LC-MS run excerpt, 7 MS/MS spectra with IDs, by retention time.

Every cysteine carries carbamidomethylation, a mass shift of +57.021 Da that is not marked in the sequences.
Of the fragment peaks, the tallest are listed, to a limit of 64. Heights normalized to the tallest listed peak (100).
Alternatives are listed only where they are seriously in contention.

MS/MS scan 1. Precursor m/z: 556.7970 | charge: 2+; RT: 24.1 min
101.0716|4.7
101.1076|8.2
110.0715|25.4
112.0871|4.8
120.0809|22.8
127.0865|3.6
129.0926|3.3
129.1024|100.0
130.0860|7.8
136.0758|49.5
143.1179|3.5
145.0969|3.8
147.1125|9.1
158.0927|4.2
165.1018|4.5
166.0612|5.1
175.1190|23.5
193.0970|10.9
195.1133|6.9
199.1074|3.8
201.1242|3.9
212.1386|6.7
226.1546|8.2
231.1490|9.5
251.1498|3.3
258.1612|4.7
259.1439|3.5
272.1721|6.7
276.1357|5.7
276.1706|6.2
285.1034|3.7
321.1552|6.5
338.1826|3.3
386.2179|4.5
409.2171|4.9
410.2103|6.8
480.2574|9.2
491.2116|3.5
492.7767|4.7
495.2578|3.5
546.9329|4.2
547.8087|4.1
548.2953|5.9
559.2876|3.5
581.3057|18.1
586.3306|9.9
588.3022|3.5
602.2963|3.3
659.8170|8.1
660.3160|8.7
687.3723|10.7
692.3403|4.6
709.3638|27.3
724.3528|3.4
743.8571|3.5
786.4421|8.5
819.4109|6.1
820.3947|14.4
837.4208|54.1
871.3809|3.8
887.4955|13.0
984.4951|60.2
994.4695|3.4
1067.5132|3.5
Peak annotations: [(101.07, "imm(Q)"), (101.11, "a1+"), (112.09, "imm(R-NH3)"), (120.08, "imm(F)"), (136.08, "imm(Y)"), (158.09, "y1-NH3+"), (175.12, "y1+"), (258.16, "b2-H2O+"), (259.14, "b2-NH3+"), (276.14, "internal FQ"), (276.17, "b2+"), (321.16, "y2-NH3+"), (338.18, "y2+"), (386.22, "b3-H2O+"), (409.22, "y3+"), (410.21, "y7-H2O++"), (480.26, "y4+"), (581.31, "y5+"), (692.34, "y6-NH3+"), (709.36, "y6+"), (819.41, "y7-H2O+"), (820.39, "y7-NH3+"), (837.42, "y7+"), (984.50, "y8+")]
Rank 1: KFQQTAAYR, 99%
PTMs: none | Formula: C50H77N15O14 | Calculated mass: 1111.5774 Da | Species: Homo sapiens | Measured neutral mass: 1111.579 Da | Order not shown by the fragments: none

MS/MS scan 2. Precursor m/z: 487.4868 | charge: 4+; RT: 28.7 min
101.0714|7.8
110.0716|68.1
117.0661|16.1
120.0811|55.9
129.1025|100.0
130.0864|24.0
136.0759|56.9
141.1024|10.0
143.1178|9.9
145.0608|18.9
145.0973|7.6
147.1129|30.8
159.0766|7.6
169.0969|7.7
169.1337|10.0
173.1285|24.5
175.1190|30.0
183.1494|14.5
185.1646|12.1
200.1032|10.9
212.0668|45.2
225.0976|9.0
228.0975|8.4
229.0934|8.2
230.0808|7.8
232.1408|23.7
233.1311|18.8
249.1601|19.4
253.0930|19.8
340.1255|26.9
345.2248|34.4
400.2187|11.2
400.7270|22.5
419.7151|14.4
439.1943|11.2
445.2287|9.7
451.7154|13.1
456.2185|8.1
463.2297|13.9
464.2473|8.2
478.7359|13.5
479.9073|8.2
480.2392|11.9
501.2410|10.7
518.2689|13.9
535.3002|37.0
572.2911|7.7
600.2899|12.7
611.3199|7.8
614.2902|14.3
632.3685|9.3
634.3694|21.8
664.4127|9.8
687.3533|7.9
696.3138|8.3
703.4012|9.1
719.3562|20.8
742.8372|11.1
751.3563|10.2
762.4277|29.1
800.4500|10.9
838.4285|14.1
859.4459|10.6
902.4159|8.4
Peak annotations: [(110.07, "imm(H)"), (117.07, "a2+"), (129.10, "y1-H2O+"), (130.09, "y1-NH3+"), (145.06, "b2+"), (147.11, "y1+"), (228.10, "b3-H2O+"), (419.72, "y8-CH4SO++"), (451.72, "y8++"), (463.23, "internal PLHD"), (501.24, "y13+++"), (600.29, "b12++"), (719.36, "y13-CH4SO++"), (742.84, "y13-NH3++"), (751.36, "y13++"), (838.43, "y8-CH4SO+"), (902.42, "y8+")]
Rank 1: SGTSIPLHDHPGM(ox)HGM(ox)LK, 90%
PTMs: oxidation on M13 and oxidation on M16 | Formula: C82H131N25O26S2 | Calculated mass: 1945.9139 Da | Species: Homo sapiens | Measured neutral mass: 1945.918 Da | Order not shown by the fragments: S1-G2, T3-I5, P6-H10, P11-G12, M13-L17

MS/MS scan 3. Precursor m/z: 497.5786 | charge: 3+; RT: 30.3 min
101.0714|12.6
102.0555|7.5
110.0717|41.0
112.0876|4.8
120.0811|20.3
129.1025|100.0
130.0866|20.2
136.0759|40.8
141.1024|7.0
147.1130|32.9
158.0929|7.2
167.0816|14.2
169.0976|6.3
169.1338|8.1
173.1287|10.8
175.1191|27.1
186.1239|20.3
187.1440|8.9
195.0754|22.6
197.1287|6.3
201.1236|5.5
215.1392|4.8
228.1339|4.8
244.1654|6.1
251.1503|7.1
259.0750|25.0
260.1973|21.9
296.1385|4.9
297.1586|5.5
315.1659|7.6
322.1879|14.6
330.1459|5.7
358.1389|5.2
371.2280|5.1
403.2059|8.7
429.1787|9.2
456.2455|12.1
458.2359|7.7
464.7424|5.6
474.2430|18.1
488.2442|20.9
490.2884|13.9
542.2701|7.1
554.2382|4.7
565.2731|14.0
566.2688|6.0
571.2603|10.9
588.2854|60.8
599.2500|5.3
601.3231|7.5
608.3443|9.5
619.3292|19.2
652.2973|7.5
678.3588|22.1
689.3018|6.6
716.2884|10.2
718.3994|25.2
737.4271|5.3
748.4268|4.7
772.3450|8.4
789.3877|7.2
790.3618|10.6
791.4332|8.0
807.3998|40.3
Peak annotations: [(101.07, "imm(Q)"), (110.07, "imm(H)"), (112.09, "imm(R-NH3)"), (136.08, "imm(Y)"), (158.09, "y1-NH3+"), (175.12, "y1+"), (403.21, "y3+"), (474.24, "y4+"), (542.27, "b4+"), (571.26, "y5-NH3+"), (588.29, "y5+"), (689.30, "b5+"), (772.35, "b6-H2O+"), (790.36, "b6+")]
Rank 1: YQHLM(ox)TINANNR, 99%
PTMs: oxidation on M5 | Formula: C62H99N21O20S | Calculated mass: 1489.7096 Da | Species: Homo sapiens | Measured neutral mass: 1489.714 Da | Order not shown by the fragments: Y1-L4

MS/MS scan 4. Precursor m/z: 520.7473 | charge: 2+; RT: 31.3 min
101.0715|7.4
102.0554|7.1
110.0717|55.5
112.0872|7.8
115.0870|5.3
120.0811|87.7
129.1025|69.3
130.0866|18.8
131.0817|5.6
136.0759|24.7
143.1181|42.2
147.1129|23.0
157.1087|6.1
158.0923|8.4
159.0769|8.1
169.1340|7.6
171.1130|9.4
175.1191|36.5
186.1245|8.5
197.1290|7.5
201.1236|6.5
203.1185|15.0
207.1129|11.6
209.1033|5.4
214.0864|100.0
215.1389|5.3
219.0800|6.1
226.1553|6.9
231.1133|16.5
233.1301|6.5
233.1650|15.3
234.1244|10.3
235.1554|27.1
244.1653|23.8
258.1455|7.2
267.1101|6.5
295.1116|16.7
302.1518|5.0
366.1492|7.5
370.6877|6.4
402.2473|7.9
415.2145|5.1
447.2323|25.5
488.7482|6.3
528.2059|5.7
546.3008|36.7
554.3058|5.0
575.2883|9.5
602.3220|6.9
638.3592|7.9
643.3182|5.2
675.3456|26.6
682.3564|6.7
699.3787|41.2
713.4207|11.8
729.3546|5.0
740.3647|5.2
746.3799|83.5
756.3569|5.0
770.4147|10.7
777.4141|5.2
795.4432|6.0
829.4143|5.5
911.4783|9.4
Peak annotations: [(102.06, "imm(E)"), (112.09, "imm(R-NH3)"), (120.08, "imm(F)"), (157.11, "y1-H2O+"), (158.09, "y1-NH3+"), (175.12, "y1+"), (231.11, "b2-CH4SO+"), (258.15, "internal VGT"), (295.11, "b2+"), (302.15, "b3-CH4SO+"), (366.15, "b3+"), (447.23, "y4+"), (488.75, "precursor-CH4SO++"), (546.30, "y5+"), (675.35, "y6+"), (729.35, "y7-NH3+"), (746.38, "y7+"), (829.41, "y8-CH4SO+")]
Rank 1: FM(ox)AEVGTNR, 99%
PTMs: oxidation on M2 | Formula: C43H69N13O15S | Calculated mass: 1039.4757 Da | Species: Homo sapiens | Measured neutral mass: 1039.480 Da | Order not shown by the fragments: F1-M2, G6-N8

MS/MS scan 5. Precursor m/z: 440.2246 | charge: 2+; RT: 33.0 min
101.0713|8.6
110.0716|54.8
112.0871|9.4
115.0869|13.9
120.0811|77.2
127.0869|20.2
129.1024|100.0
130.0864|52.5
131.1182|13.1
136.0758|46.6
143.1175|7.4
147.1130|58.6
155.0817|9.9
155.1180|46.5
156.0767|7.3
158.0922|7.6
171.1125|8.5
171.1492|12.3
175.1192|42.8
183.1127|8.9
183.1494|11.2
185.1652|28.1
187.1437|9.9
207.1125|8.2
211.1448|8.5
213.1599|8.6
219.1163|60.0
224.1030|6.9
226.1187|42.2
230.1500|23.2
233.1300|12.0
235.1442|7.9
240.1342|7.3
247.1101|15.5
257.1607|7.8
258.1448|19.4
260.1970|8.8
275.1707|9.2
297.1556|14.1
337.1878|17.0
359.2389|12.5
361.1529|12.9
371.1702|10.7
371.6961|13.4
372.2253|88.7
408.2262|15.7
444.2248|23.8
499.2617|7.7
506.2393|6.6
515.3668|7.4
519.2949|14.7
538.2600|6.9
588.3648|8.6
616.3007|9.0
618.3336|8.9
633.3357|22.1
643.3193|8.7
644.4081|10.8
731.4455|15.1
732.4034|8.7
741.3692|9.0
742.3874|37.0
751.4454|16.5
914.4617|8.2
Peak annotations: [(101.07, "imm(Q)"), (120.08, "imm(F)"), (129.10, "y1-H2O+"), (130.09, "y1-NH3+"), (147.11, "y1+"), (183.11, "b2-CH4SO+"), (219.12, "a2+"), (247.11, "b2+"), (257.16, "y2-H2O+"), (258.14, "y2-NH3+"), (275.17, "y2+"), (297.16, "b3-CH4SO+"), (361.15, "b3+"), (372.23, "y3+"), (408.23, "precursor-CH4SO++"), (444.22, "b4-CH4SO+"), (519.29, "y4+"), (616.30, "y5-NH3+"), (633.34, "y5+"), (732.40, "y6+")]
Rank 1: M(ox)VNFPQK, 99%
PTMs: oxidation on M1 | Formula: C39H62N10O11S | Calculated mass: 878.4320 Da | Species: Homo sapiens | Measured neutral mass: 878.435 Da | Order not shown by the fragments: none

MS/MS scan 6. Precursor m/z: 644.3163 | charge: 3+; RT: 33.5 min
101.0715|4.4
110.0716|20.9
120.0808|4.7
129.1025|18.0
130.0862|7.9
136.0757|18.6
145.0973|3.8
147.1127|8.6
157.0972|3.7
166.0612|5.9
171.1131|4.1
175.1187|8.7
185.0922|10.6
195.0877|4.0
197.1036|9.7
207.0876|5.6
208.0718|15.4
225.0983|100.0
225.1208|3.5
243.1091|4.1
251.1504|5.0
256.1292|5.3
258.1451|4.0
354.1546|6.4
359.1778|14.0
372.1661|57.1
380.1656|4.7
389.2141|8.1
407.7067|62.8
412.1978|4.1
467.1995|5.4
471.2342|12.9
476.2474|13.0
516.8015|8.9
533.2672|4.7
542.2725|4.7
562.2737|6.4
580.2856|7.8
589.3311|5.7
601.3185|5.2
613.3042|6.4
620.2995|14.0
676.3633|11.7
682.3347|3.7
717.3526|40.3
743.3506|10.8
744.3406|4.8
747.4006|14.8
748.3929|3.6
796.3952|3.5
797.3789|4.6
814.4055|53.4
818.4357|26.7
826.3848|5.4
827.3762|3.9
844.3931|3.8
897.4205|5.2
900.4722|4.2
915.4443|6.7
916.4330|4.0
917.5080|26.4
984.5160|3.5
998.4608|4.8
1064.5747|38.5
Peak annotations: [(101.07, "imm(Q)"), (110.07, "imm(H)"), (136.08, "imm(Y)"), (157.10, "internal PS-CO"), (175.12, "y1+"), (185.09, "internal PS"), (225.10, "b2-H2O+"), (243.11, "b2+"), (359.18, "y7++"), (380.17, "b3+"), (407.71, "y8++"), (467.20, "b4+"), (533.27, "y5+"), (562.27, "b5-H2O+"), (580.29, "b5+"), (620.30, "y6+"), (717.35, "y7+"), (743.35, "b6+"), (796.40, "y8-H2O+"), (797.38, "y8-NH3+"), (814.41, "y8+"), (826.38, "b7-H2O+"), (827.38, "b7-NH3+"), (844.39, "b7+"), (897.42, "b8-H2O+"), (998.46, "b9-H2O+")]
Rank 1: NQHSLYTATTPPSSSPSR, 99%
PTMs: none | Formula: C81H127N25O30 | Calculated mass: 1929.9181 Da | Species: Homo sapiens | Measured neutral mass: 1929.927 Da | Order not shown by the fragments: N1-Q2, A8-T10, S14-S17
Likely also present: SHFVAASLSNQK [z=2] - y1+ 147.11, b3+ 372.17, y3+ 389.21, b4+ 471.23, y4+ 476.25, b5+ 542.27, y5+ 589.33, y6+ 676.36, y7+ 747.40, y8+ 818.44, y9+ 917.51, y10+ 1064.57

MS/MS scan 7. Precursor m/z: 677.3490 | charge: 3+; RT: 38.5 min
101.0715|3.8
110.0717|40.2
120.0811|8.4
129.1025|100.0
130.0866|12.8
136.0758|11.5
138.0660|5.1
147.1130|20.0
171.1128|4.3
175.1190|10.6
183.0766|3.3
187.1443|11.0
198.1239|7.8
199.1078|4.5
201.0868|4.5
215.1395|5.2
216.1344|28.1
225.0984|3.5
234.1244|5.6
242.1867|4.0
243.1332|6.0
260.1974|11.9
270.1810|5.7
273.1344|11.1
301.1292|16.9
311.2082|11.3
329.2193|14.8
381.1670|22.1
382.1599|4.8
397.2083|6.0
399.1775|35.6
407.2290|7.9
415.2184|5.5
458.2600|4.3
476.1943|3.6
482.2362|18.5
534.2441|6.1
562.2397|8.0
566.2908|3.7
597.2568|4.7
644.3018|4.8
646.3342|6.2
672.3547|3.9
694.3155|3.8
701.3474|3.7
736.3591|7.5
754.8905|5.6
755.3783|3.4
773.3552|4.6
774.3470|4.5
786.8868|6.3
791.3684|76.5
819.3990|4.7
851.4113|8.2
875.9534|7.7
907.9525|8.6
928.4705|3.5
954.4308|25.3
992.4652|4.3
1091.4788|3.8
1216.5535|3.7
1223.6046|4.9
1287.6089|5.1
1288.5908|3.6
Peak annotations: [(101.07, "imm(Q)"), (110.07, "imm(H)"), (129.10, "y1-H2O+"), (130.09, "y1-NH3+"), (147.11, "y1+"), (198.12, "b2-H2O+"), (199.11, "b2-NH3+"), (216.13, "b2+"), (242.19, "y2-H2O+"), (260.20, "y2+"), (311.21, "b3-H2O+"), (329.22, "b3+"), (415.22, "internal LETA"), (458.26, "b4+"), (644.30, "y11++"), (672.35, "y6-CH4SO+"), (736.36, "y6+"), (754.89, "y14-CH4SO++"), (786.89, "y14++"), (851.41, "y15++"), (875.95, "y16-CH4SO++"), (907.95, "y16++"), (928.47, "y8-CH4SO+"), (992.47, "y8+"), (1216.55, "y10+"), (1223.60, "y11-CH4SO+"), (1287.61, "y11+")]
Rank 1: SKLETAIASHQQAM(ox)EELK, 99%
PTMs: oxidation on M14 | Formula: C85H144N24O31S | Calculated mass: 2029.0150 Da | Species: Homo sapiens | Measured neutral mass: 2029.025 Da | Order not shown by the fragments: S1-K2, T5-I7, S9-H10, A13-E16

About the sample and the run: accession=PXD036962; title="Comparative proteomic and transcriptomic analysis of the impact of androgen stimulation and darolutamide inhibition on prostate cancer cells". Sample from Homo sapiens. Conditions of this sample: strain: VCaP; material: prostate cancer cell line. The sample was digested using trypsin. Instrument: Q Exactive Plus; fragmentation: HCD.